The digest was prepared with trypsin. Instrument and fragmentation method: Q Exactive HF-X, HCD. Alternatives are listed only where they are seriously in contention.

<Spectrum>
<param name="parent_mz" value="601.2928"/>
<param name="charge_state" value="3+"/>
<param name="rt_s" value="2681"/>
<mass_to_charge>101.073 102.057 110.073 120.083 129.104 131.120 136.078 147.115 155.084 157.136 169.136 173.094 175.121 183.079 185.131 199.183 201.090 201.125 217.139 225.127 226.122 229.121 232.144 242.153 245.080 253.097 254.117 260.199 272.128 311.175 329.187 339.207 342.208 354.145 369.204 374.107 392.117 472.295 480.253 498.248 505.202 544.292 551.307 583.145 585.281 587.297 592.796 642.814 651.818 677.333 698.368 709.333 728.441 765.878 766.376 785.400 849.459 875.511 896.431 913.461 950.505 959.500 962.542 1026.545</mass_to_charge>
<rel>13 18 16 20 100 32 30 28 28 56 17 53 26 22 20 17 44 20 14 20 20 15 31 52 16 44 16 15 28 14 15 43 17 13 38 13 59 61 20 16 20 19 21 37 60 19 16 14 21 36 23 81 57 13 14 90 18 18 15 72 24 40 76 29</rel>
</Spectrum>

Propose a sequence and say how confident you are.
1) EAAIDEM[Oxidation]IQSLSEHGR 99%

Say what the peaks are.
175.121 is y1+ +R | 232.144 is y2+ +G | 369.204 is y3+ +H | 498.248 is y4+ +E | 585.281 is y5+ +S | 698.368 is y6+ +L | 785.400 is y7+ +S | 913.461 is y8+ +Q | 1026.545 is y9+ +I | 587.297 is y10++ +M[Oxidation] | 651.818 is y11++ +E | 709.333 is y12++ +D | 765.878 is y13++ +I | 201.090 is b2+ +EA | 272.128 is b3+ +A | 896.431 is y8-NH3+ | 642.814 is y11-H2O++ | 677.333 is y12-CH4SO++ | 183.079 is b2-H2O+ | 254.117 is b3-H2O+ | 102.057 is a1+ | 173.094 is a2+ | 311.175 is int IQS-H2O | 329.187 is int IQS | 354.145 is int SEH | 374.107 is int DEM[Oxidation]-H2O | 392.117 is int DEM[Oxidation] | 505.202 is int IDEM[Oxidation] | 101.073 is imm(Q) | 110.073 is imm(H) | 766.376 is y13++ isotope

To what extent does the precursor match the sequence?
The calculated m/z comes out at 601.2844, for an error of +14.0 ppm.

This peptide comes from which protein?
Fructose-specific PTS transporter subunit EIIC (MX635_06115, A0AAW8R9E6, Carnobacterium divergens), residues 22 to 37 (shared; other genes: 1).

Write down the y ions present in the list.
y1, y2, y3, y4, y5, y6, y7, y8, y9, y10, y11, y12 and y13.